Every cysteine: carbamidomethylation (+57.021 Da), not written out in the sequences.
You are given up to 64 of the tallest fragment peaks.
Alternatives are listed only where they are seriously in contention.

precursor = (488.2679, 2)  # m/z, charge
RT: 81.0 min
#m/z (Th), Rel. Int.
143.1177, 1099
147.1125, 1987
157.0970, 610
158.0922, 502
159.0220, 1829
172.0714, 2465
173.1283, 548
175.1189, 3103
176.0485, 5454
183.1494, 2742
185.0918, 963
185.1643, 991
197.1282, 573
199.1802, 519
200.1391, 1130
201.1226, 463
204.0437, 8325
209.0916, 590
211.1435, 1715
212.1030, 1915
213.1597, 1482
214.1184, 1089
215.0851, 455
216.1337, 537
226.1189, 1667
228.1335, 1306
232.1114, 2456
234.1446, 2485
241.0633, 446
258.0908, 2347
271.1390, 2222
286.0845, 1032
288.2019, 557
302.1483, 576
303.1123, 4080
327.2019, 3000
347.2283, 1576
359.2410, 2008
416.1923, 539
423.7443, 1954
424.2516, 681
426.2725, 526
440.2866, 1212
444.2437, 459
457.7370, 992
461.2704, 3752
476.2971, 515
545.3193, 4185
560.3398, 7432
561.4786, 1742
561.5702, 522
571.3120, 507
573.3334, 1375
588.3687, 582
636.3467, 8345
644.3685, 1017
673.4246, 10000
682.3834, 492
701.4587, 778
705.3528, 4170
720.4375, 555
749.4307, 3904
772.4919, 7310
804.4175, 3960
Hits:
1. (carb)-CVLVNLSK [99%]
Mods: carbamylation on the N-terminus
Precursor error: -0.7 ppm
Share of listed intensity explained: 49%
Bonds covered: 7 of 7
Protein's organism: Homo sapiens
Fragment matches: 673.4246 [y6] | 204.0437 [b1] | 560.3398 [y5] | 772.4919 [y7] | 176.0485 [a1] | 303.1123 [b2] | 461.2704 [y4] | 327.2019 [internal LVN] | 234.1446 [y2] | 147.1125 [y1] | 347.2283 [y3] | 213.1597 [internal VL] | 228.1335 [internal NL] | 440.2866 [internal LVNL] | 200.1391 [internal NL-CO] | 214.1184 [internal VN] | 185.1643 [internal VL-CO] | 173.1283 [internal LS-CO] | 416.1923 [b3] | 216.1337 [y2-H2O] | 426.2725 [internal VLVN] | 201.1226 [internal LS] | 444.2437 [y4-NH3]

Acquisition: organism=Homo sapiens. Sample details: strain: NB4; material: cells; medium: RPMI-1640; method: label-free nanoLC-MS/MS, Q Exactive, Top10 HCD. Digested with trypsin. The technique used to fragment the peptides was HCD.